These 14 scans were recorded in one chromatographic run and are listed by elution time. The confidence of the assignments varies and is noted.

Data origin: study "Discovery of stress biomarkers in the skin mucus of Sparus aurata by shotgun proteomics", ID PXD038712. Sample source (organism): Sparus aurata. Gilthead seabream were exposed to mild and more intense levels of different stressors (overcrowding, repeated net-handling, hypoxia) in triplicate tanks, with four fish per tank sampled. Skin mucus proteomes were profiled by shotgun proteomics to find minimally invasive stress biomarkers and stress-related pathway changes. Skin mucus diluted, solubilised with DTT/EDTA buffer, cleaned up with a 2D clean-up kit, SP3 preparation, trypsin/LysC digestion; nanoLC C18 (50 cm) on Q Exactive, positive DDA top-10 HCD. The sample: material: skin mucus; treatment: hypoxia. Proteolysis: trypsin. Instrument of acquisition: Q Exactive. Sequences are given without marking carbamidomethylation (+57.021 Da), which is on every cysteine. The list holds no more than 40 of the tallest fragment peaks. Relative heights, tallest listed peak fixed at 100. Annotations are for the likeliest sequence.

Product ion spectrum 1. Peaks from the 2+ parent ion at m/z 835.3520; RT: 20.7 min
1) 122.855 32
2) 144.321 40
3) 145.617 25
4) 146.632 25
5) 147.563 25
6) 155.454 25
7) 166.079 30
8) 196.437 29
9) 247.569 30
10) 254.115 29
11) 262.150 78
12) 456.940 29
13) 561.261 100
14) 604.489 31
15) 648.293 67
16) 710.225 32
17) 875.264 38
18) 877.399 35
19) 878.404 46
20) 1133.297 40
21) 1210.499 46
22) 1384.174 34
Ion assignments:
ion	m/z
y2	262.150
y5	561.261
y6	648.293
y8	877.399
y11	1210.499
b3-H2O	254.115
Interpretation: EAASTSDMQTSPSDSR [90%]
Protein's organism: Sparus aurata

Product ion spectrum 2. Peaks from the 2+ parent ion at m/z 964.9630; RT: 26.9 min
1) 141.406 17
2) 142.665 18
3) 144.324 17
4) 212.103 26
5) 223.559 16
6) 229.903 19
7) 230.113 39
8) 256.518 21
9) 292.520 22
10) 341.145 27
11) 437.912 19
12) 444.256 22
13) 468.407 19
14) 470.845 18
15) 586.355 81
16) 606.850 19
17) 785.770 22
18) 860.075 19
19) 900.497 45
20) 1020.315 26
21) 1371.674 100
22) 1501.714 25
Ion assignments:
ion	m/z
y5	586.355
y12	1371.674
b3	230.113
b3-H2O	212.103
int PQD	341.145
Interpretation: ASAAQEPQDSQTEPQTLK [60%]; alternatively another sequence or form [40%]

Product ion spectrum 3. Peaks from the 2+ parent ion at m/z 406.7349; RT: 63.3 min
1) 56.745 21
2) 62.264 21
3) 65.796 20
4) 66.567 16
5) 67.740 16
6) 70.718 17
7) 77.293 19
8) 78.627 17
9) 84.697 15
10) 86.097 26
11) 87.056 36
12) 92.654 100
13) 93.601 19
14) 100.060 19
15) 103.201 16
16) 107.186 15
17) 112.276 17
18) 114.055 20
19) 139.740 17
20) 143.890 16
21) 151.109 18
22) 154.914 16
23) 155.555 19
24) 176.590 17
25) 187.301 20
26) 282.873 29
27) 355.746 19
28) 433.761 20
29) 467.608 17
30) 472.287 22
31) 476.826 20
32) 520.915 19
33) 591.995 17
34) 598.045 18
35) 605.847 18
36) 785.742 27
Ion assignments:
ion	m/z
y4	472.287
b1	114.055
imm. L/I	86.097
imm. N	87.056
Interpretation: [Acetyl]-ANIPLSR [45%]; alternatively [Acetyl]-ANIPISR [45%]
I/L variants: identical fragment masses.

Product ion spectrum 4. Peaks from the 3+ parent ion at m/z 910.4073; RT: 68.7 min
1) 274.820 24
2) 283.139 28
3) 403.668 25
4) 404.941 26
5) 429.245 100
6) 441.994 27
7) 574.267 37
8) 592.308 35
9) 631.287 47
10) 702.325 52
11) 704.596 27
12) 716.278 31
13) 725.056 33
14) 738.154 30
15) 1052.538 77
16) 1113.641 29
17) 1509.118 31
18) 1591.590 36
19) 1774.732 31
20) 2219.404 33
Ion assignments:
ion	m/z
y4	429.245
y5	592.308
y9	1052.538
b18	1774.732
b15-H2O++	716.278
int PGQ	283.139
Interpretation: MGGEAM[Oxidation]SHLNSSSGSVEPSLYYPGQK [40%]; alternatively M[Oxidation]GGEAMSHLNSSSGSVEPSLYYPGQK [20%]; alternatively another sequence or form [40%]
The doubt is over which residue is modified.

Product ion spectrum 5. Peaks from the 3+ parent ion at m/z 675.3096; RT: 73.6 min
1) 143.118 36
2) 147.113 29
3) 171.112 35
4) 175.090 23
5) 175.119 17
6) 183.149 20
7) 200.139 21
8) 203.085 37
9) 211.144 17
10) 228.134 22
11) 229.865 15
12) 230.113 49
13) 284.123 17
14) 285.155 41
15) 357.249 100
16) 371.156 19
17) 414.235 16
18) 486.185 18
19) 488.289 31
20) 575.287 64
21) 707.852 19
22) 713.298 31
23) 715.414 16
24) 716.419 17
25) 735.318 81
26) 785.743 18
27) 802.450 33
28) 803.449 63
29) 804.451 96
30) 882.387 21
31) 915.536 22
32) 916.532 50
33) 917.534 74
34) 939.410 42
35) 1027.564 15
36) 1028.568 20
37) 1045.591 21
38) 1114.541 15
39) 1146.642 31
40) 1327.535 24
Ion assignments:
ion	m/z
y1	175.119
y5	575.287
y6	735.318
y7	882.387
y8	939.410
y12	1327.535
b2	171.112
b3	285.155
a2	143.118
int PGE	284.123
int PGES	371.156
int PGESD	486.185
Interpretation: GLNLTTPGESDGFCANSQR [90%]
Protein's organism: Sparus aurata
Probable second peptide in the scan: MATQLSGAVMPIK, 2+, precursor 673.86. Ions: y1 147.113, b2 203.085, y3 357.249, y4 488.289, y7 715.414, y8 802.450, y9 915.536

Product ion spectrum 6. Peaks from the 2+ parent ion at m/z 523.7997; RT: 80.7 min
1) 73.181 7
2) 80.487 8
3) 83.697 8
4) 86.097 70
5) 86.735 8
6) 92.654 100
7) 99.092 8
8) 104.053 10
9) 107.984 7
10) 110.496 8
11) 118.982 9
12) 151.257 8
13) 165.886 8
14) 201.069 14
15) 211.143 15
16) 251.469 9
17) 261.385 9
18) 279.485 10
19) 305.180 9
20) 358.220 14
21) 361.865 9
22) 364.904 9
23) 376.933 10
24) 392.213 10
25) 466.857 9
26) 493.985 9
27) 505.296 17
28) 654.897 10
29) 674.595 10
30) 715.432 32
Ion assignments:
ion	m/z
y3	305.180
y4	392.213
y5	505.296
y7	715.432
y7++	358.220
b2-H2O	201.069
imm. L/I	86.097
imm. M	104.053
Interpretation: MSIPIISGTK [90%]
Protein's organism: Sparus aurata

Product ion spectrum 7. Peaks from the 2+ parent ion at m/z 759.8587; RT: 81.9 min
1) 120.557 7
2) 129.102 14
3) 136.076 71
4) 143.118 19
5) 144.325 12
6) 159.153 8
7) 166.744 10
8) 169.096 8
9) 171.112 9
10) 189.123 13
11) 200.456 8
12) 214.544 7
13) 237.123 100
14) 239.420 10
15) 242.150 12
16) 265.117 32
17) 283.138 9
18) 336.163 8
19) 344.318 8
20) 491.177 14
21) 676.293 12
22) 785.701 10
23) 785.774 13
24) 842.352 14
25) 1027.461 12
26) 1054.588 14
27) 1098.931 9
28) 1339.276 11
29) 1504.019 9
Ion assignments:
ion	m/z
y2	189.123
y7	842.352
y9	1027.461
b2	265.117
y2-H2O	171.112
a2	237.123
int PDYD	491.177
imm. Y	136.076
Interpretation: TYINGKPDYDYGL [90%]
Protein's organism: Sparus aurata

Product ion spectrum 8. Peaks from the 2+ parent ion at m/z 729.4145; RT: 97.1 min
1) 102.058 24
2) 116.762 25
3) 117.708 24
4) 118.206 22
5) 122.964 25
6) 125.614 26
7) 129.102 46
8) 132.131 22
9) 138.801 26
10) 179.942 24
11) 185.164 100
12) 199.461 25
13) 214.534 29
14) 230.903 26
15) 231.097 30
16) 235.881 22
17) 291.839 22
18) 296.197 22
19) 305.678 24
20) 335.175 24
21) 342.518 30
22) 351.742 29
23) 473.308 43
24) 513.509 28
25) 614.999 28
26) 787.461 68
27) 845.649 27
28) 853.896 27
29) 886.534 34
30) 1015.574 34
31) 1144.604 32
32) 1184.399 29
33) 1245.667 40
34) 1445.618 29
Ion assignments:
ion	m/z
y5	473.308
y8	787.461
y9	886.534
y10	1015.574
y12	1245.667
y1-H2O	129.102
b3-H2O	296.197
a2	185.164
Interpretation: VLTEEVNTVAAALK [90%]
Protein's organism: Sparus aurata

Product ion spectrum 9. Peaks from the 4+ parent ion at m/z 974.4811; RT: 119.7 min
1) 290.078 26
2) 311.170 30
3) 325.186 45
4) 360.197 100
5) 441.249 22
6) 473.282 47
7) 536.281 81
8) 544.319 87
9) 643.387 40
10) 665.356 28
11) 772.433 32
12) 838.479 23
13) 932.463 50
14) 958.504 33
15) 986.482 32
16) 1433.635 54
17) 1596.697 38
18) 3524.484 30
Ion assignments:
ion	m/z
y3	360.197
y4	473.282
y5	544.319
y6	643.387
y7	772.433
y8	932.463
y13	1433.635
y14	1596.697
b7	665.356
y9-NH3	986.482
b10-NH3	958.504
int CE	290.078
int PNV	311.170
int VPQ	325.186
int PQPNV	536.281
Interpretation: VTAPAPQPNVPQPSVYNTPINLYSNDNACEVALGQR [90%]
Protein's organism: Sparus aurata

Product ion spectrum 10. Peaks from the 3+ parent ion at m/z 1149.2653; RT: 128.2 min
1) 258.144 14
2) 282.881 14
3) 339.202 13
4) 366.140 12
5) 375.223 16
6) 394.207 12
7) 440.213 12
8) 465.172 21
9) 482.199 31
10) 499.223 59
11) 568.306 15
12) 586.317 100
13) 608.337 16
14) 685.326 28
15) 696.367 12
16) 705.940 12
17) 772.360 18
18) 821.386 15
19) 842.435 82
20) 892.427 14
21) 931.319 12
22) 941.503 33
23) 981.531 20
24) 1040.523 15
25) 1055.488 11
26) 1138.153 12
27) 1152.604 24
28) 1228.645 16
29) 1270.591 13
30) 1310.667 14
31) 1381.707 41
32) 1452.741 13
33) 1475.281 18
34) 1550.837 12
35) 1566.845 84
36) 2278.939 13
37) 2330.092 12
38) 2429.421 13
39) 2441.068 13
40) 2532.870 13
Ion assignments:
ion	m/z
y3	375.223
y5	586.317
y8	842.435
y9	941.503
y12	1228.645
y15	1566.845
b6	499.223
b10	821.386
b11	892.427
b12	1055.488
b14	1270.591
y2-H2O	258.144
y5-H2O	568.306
y6-H2O	696.367
b6-NH3	482.199
int PQL	339.202
int PPGAA	394.207
int PNVE	440.213
Interpretation: NANAGAPPGAAYQSPLGLSAAPQLSSLVGAQPNVEK [90%]
Protein's organism: Sparus aurata

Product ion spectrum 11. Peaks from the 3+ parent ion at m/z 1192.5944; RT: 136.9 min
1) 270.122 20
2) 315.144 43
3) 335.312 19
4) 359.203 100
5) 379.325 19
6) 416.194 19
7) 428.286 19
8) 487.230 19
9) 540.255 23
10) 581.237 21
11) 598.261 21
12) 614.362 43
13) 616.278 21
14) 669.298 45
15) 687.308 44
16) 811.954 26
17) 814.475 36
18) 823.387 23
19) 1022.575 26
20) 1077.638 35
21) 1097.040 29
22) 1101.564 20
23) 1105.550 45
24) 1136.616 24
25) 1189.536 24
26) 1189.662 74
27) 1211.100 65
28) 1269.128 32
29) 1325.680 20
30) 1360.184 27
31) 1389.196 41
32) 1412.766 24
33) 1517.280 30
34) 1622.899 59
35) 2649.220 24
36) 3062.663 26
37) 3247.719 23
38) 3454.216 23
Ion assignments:
ion	m/z
y3	359.203
y6	614.362
y8	814.475
y10	1022.575
y11	1136.616
y13	1412.766
y15	1622.899
y15++	811.954
y20++	1105.550
y22++	1211.100
y25++	1360.184
b5	616.278
b6	687.308
y20-NH3++	1097.040
b5-H2O	598.261
b6-H2O	669.298
int WQ	315.144
int TWQ	416.194
int TWQA	487.230
Interpretation: ETWQAALGALNPNPTDNCPLYLNHATVAALPSR [90%]
Protein's organism: Sparus aurata

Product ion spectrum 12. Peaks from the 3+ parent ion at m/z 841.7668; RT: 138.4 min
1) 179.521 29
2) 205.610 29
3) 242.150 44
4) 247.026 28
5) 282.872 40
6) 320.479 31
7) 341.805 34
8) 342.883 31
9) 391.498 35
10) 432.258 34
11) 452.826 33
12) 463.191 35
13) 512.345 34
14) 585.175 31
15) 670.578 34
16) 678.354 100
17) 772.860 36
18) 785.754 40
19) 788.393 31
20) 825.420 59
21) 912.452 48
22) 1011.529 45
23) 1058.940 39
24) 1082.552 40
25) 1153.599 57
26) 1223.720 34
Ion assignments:
ion	m/z
y6	678.354
y7	825.420
y8	912.452
y9	1011.529
y10	1082.552
y11	1153.599
int VAA	242.150
Interpretation: SSLETALQAANQGVAAVSFPGSVYR [90%]
Protein's organism: Sparus aurata

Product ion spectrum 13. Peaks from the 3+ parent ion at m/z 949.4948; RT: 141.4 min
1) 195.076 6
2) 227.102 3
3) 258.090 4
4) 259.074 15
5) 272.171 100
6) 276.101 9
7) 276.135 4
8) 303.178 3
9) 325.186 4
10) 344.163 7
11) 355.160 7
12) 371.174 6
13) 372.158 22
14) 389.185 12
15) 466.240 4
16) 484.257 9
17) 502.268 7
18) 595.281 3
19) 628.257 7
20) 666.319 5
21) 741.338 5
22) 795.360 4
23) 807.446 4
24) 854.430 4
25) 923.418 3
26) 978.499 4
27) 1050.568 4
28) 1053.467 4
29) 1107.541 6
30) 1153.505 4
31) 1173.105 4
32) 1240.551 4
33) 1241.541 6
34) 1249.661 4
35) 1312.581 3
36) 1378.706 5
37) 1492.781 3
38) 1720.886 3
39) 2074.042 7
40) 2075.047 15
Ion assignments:
ion	m/z
y2	272.171
y7	807.446
y10	1050.568
y12	1249.661
y13	1378.706
y22++	1173.105
b2	276.101
b3	389.185
b4	502.268
b2-H2O	258.090
b2-NH3	259.074
b3-CH4SO	325.186
b3-H2O	371.174
b3-NH3	372.158
b4-H2O	484.257
int PE	227.102
int PEQ	355.160
int PEQSAD	628.257
Interpretation: QM[Oxidation]LLPEQSADLLLEAQAATGHIIDPR [90%]
Protein's organism: Sparus aurata
Probable second peptide in the scan: FQPGETLTEILDSTASTEQEAEYQR, 3+, precursor 948.44. Ions: b2 276.135, y2 303.178, y3 466.240, y4 595.281, y5 666.319, y6 795.360, y7 923.418, y9 1153.505

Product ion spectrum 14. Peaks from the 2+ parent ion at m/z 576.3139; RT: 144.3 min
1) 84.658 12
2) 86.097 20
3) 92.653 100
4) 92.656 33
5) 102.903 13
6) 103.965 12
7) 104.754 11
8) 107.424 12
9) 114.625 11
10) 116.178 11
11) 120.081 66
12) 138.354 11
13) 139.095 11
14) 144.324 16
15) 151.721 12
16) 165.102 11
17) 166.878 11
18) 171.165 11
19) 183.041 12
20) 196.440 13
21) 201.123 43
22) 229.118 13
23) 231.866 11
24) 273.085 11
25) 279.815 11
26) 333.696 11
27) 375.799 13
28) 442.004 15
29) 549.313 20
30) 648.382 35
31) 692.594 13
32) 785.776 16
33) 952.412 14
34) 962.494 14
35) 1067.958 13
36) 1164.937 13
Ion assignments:
ion	m/z
y4	549.313
y5	648.382
b2	229.118
a2	201.123
imm. L/I	86.097
imm. F	120.081
Interpretation: DLFQVLFNR [90%]
Protein's organism: Sparus aurata